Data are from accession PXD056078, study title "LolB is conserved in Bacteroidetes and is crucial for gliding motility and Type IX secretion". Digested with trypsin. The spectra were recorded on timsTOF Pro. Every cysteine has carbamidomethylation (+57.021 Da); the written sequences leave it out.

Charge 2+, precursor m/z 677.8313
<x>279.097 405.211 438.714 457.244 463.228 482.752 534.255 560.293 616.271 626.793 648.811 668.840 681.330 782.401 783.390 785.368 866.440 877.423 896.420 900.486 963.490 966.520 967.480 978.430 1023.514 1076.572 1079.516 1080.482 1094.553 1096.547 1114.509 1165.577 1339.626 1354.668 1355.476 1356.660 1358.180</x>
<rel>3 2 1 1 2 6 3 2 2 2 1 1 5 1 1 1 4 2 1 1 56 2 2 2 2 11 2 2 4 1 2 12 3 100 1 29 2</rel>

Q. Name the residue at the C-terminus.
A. R, arginine.

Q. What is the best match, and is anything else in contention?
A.
* YDIPGKFEETR - secure, 99%

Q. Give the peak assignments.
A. 279.097 b2+ | 405.211 y3+ | 534.255 y4+ | 668.840 parent-H2O++ | 681.330 y5+ | 866.440 y7+ | 963.490 y8+ | 1076.572 y9+ | 1079.516 b9+ | 1354.668 parent+

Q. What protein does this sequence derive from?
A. Glucosamine-6-phosphate deaminase (nagB, A0A1M5J3R6), residues 9 to 19.

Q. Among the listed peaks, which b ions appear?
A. b2 and b9.

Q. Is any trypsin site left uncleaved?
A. After K6; 1 in total.